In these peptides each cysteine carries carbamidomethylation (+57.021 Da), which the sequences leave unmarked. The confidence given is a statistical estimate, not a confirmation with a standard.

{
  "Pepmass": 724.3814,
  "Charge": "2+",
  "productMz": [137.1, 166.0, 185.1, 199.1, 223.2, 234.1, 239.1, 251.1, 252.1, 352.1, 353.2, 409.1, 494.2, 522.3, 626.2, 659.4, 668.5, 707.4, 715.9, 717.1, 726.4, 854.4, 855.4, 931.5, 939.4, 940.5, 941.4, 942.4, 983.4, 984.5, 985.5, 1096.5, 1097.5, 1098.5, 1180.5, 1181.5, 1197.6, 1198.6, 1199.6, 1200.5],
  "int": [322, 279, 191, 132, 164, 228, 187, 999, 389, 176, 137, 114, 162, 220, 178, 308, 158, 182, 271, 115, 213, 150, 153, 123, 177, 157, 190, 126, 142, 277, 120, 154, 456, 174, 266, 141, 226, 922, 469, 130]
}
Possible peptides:
#1 LHTLEEVNNNVR(+10), probability 0.99
Calculated mass: 1446.7455 Da
Mass error: +1.9 ppm
Intensity explained: 33%
Source protein: ADP-ribosylation factor-binding protein GGA3 (GGA3, Q9NZ52)
Position in protein: 215-226
Taxon: Homo sapiens
Stretches of unproven order: L1-H2, E6-V7, N8-V11
Annotation: y1 (185.1) | a2 (223.2) | b2-17 (234.1) | b2 (251.1) | b3 (352.1) | y4-18 (494.2) | y5 (626.2) | y7 (854.4) | y8 (983.4) | y9 (1096.5) | y10-17 (1180.5) | y10-17+i (1181.5) | y10 (1197.6)

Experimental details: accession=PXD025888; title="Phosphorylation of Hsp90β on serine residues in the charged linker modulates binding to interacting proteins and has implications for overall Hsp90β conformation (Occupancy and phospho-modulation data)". Taxon: Homo sapiens. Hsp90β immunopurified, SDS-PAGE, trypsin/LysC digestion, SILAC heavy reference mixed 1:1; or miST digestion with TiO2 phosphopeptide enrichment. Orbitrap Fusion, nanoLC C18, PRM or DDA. The spectra were recorded on Orbitrap Fusion. Fragments were measured at unit resolution, so match them within 0.5 m/z.